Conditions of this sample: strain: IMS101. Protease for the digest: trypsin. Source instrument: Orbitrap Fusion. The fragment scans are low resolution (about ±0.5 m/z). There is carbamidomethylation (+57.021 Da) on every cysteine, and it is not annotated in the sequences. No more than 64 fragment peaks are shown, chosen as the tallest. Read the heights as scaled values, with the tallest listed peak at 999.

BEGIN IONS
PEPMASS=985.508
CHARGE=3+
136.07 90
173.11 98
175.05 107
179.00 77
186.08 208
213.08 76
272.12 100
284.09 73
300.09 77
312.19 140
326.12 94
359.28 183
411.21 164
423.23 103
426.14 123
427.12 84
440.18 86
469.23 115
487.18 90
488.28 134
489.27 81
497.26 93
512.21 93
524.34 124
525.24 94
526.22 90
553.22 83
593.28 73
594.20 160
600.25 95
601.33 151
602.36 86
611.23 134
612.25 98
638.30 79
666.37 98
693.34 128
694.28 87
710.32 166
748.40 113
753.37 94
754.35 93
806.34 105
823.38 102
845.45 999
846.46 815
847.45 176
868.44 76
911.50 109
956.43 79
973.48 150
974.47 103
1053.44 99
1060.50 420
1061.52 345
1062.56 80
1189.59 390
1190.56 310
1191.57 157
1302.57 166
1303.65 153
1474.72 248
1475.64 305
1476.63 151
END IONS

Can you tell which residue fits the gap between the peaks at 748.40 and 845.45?
Gap of 97.05 observed, consistent with residue mass 97.05 for proline (P).

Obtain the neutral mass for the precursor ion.
In daltons, 2953.502, from (m/z − 1.00728) × 3.

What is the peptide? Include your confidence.
NANPDVVITEIGGTVGDIESQPFLEAIR
Reliability: 0.99
Other possibilities: none

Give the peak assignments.
y(1) at 175.05, y(3) at 359.28, y(4) at 488.28, y(5) at 601.33, y(6) at 748.40, y(7) at 845.45, y(7)²⁺ at 423.23, y(8) at 973.48, y(9) at 1060.50, y(10) at 1189.59, y(11) at 1302.57, y(13) at 1474.72, b(2) at 186.08, b(3) at 300.09, b(5) at 512.21, b(6) at 611.23, b(7) at 710.32, b(8) at 823.38, b(10) at 1053.44, y(8)-NH3 at 956.43, b(6)-H2O at 593.28, b(6)-NH3 at 594.20, b(7)-NH3 at 693.34, b(8)-NH3 at 806.34, a(3) at 272.12, y(8) iso1 at 974.47, y(9) iso1 at 1061.52, y(10) iso1 at 1190.56, y(11) iso1 at 1303.65